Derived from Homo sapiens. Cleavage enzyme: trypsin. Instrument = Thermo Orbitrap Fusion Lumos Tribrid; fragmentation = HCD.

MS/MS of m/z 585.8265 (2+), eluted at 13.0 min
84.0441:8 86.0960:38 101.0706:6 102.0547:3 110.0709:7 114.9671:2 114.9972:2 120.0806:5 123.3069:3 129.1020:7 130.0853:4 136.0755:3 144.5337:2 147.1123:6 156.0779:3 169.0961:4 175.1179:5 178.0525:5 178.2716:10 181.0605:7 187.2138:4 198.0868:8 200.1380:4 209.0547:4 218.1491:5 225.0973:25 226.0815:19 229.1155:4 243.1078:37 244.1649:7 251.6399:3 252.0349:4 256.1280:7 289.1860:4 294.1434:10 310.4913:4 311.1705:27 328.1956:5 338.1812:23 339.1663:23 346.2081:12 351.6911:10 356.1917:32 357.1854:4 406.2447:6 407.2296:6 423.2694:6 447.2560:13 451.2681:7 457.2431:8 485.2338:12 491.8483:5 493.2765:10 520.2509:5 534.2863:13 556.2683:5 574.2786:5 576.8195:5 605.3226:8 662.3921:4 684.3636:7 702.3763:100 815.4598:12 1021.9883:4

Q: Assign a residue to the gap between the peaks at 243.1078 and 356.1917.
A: Gap of 113.0839 observed, consistent with residue mass 113.0841 for leucine or isoleucine (L/I).

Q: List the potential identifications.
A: QNIIPASTGAAK
Match confidence: almost certain, 99%

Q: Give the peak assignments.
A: 702.3763 [y8] | 86.0960 [Imm-L/I] | 243.1078 [b2] | 356.1917 [b3] | 225.0973 [b2-H2O] | 338.1812 [b3-H2O] | 339.1663 [b3-NH3] | 226.0815 [b2-NH3] | 534.2863 [y6] | 447.2560 [y5] | 485.2338 [internal PASTGA] | 346.2081 [y4] | 815.4598 [y9] | 351.6911 [y8++] | 84.0441 [Imm-Q-NH3] | 605.3226 [y7] | 129.1020 [y1-H2O] | 684.3636 [y8-H2O] | 451.2681 [b4-H2O] | 256.1280 [internal PAS] | 101.0706 [a1] | 147.1123 [y1] | 218.1491 [y2] | 328.1956 [a3] | 576.8195 [parent-H2O++] | 169.0961 [internal PA] | 200.1380 [y2-H2O] | 130.0853 [y1-NH3] | 289.1860 [y3]

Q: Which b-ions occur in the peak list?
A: b2 and b3.

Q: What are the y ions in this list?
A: y1, y2, y3, y4, y5, y6, y7, y8 and y9.

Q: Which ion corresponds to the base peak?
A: The peak at m/z 702.3763 is y8: the last 8 residues (PASTGAAK), charge 1+.